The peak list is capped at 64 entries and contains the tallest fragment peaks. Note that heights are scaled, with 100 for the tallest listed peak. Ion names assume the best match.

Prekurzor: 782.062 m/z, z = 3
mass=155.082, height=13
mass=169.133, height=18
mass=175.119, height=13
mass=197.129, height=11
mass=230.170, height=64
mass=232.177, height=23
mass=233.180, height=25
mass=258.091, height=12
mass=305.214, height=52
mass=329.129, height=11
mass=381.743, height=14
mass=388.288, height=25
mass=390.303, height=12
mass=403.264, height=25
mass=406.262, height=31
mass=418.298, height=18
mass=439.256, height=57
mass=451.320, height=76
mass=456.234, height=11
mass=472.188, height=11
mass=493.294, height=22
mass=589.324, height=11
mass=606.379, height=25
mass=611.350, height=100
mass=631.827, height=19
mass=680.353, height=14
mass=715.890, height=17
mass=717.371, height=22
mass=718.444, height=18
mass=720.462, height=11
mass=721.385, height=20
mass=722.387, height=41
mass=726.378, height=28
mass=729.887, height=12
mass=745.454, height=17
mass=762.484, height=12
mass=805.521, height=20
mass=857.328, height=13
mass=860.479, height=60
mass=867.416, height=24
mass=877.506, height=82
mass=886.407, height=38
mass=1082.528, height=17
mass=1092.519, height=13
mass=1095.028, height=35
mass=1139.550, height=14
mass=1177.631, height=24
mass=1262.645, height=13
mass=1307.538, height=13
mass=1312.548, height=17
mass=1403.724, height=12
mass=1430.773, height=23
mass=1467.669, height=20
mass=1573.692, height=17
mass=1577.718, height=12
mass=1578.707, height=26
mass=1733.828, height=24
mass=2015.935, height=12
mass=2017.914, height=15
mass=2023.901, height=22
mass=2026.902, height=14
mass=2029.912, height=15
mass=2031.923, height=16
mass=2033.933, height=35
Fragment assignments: y1 +K(tmtpro) = 451.320; y2 +C(cam) = 611.350; y3 +D = 726.378; y4 +C(cam) = 886.407; y6 +PV = 1082.528; y7 +G = 1139.550; y10 +PC(cam)A = 1467.669; b1 +(tmtpro)-T = 406.262; b2 +S = 493.294; b3 +I = 606.379; b4 +R = 762.484; b4 2+ = 381.743; b5 +D = 877.506; b5 2+ = 439.256; b9 = 1262.645; b9 2+ = 631.827; b10 2+ +P = 680.353; b11 2+ +V = 729.887; b13 +C(cam)D = 1733.828; b13 2+ = 867.416; b4-NH3 = 745.454; b5-NH3 = 860.479; internal GP = 155.082; internal PV-CO = 169.133; internal PV = 197.129; internal PC(cam) = 258.091; internal PC(cam)A = 329.129; internal PVC(cam)D = 472.188; whole tag = 305.214
Best match: (tmtpro)-TSIRDPC(cam)AGPVC(cam)DC(cam)K(tmtpro) (99%)
Formula: C84[13C]14H164N24[15N]4O31S3; Calculated monoisotopic mass: 2343.1631 Da; Cleavages seen: 12 of 14; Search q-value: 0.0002; Species: Rattus norvegicus; Precursor neutral mass: 2343.164 Da; Residues the ladder does not order: P6-A8

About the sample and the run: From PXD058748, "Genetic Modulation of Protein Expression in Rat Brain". The origin of the sample is Rattus norvegicus. Brain proteomes of two parental rat strains and 29 HXB/BXH recombinant inbred strains were profiled by TMT-based proteomics to map genetic regulation of protein expression. Runs are fractions of pooled TMT-labelled samples, so individual strains are mixed within each run. The peptides result from digestion with trypsin. Acquisition: HCD on Orbitrap Fusion.